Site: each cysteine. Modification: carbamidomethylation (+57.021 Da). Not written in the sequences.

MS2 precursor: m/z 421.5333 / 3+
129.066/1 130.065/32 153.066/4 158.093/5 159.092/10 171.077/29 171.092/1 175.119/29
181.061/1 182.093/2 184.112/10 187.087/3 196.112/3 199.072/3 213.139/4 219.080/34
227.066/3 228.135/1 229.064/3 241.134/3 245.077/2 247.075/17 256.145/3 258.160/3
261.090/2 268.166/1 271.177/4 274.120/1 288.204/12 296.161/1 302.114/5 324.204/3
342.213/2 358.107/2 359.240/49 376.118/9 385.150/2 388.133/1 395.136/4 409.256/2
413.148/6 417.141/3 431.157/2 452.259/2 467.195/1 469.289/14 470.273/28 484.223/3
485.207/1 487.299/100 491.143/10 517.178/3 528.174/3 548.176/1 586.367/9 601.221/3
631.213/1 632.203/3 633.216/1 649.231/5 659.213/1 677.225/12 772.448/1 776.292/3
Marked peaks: 175.119: y1+ +R, 288.204: y2+ +I, 359.240: y3+ +A, 487.299: y4+ +Q, 586.367: y5+ +V, 772.448: y6+ +W, 247.075: b2+ +DM, 376.118: b3+ +E, 491.143: b4+ +D, 677.225: b5+ +W, 776.292: b6+ +V, 158.093: y1-NH3+, 271.177: y2-NH3+, 342.213: y3-NH3+, 469.289: y4-H2O+, 470.273: y4-NH3+, 229.064: b2-H2O+, 358.107: b3-H2O+, 659.213: b5-H2O+, 219.080: a2+, 649.231: a5+, 227.066: ED-H2O internal, 228.135: VQ internal, 245.077: ED internal, 261.090: ME internal, 274.120: DW-CO internal, 302.114: DW internal, 413.148: EDW-H2O internal, 431.157: EDW internal, 159.092: Imm-W
Call: DMEDWVQAIR
ID confidence: 0.99
PTMs: none | Theoretical neutral mass: 1261.5761 Da | Matched intensity: 73% | Protein's organism: Homo sapiens | Measured neutral mass: 1261.578 Da

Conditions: Organism: Homo sapiens. Proteins were subjected to digestion with trypsin. Fragmentation mode: HCD.